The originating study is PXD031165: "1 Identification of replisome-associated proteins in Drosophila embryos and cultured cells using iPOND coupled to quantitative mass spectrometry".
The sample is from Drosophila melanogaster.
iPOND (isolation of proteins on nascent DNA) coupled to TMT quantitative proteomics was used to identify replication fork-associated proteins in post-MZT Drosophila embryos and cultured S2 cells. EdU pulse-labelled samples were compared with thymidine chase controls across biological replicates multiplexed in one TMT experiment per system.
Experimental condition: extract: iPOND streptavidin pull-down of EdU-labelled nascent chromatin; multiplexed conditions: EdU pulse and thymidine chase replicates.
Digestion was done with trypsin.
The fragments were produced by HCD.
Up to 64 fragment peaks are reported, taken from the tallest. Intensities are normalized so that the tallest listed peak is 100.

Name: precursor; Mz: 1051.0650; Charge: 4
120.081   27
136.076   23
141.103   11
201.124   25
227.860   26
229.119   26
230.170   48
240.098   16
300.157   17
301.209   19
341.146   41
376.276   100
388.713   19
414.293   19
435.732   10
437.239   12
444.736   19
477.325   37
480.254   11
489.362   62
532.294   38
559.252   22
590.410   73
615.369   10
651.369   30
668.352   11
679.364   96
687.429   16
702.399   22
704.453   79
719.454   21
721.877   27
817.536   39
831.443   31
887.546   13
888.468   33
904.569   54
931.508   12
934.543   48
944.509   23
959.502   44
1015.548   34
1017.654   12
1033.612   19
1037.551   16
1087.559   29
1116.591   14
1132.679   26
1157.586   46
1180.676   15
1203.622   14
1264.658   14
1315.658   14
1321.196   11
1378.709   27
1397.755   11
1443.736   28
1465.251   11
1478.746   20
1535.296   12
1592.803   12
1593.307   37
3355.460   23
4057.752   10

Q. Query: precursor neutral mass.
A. 4200.231 Da, calculated as (m/z − 1.00728) × 4.

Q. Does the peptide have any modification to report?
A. Yes. Modification list: a TMT 6/10/11-plex tag on the N-terminus and a TMT 6/10/11-plex tag on K35.

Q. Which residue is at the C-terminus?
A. Lysine [K].

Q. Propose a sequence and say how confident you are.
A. (+229.16)-AIGSGSEGAQQNLQDLFRPDLTLDEAIDISLNTLK(+229.16) (0.99)

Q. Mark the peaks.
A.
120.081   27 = immonium F
136.076   23 = ?
141.103   11 = ?
201.124   25 = int IS
227.860   26 = ?
229.119   26 = int DL
230.170   48 = whole tag
240.098   16 = ?
300.157   17 = int AID
301.209   19 = b1+
341.146   41 = ?
376.276   100 = y1+
388.713   19 = ?
414.293   19 = b2+
435.732   10 = ?
437.239   12 = ?
444.736   19 = ?
477.325   37 = ?
480.254   11 = ?
489.362   62 = y2+
532.294   38 = ?
559.252   22 = ?
590.410   73 = y3+
615.369   10 = b5+
651.369   30 = ?
668.352   11 = ?
679.364   96 = ?
687.429   16 = y4-NH3+
702.399   22 = b6+
704.453   79 = y4+
719.454   21 = ?
721.877   27 = ?
817.536   39 = y5+
831.443   31 = b7+
887.546   13 = y6-NH3+
888.468   33 = b8+
904.569   54 = y6+
931.508   12 = a9+
934.543   48 = ?
944.509   23 = ?
959.502   44 = b9+
1015.548   34 = ?
1017.654   12 = y7+
1033.612   19 = ?
1037.551   16 = ?
1087.559   29 = b10+
1116.591   14 = ?
1132.679   26 = y8+
1157.586   46 = b20++
1180.676   15 = ?
1203.622   14 = ?
1264.658   14 = b22++
1315.658   14 = ?
1321.196   11 = b23++
1378.709   27 = b24++
1397.755   11 = ?
1443.736   28 = ?
1465.251   11 = ?
1478.746   20 = b26++
1535.296   12 = b27++
1592.803   12 = b28++
1593.307   37 = b28++ M+1
3355.460   23 = ?
4057.752   10 = ?

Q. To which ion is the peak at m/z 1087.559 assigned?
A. The peak at m/z 1087.559 is assigned to b10+, which represents the first 10 residues (AIGSGSEGAQ), charge 1+.

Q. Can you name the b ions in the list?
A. b1, b2, b5, b6, b7, b8, b9, b10, b20, b22, b23, b24, b26, b27 and b28.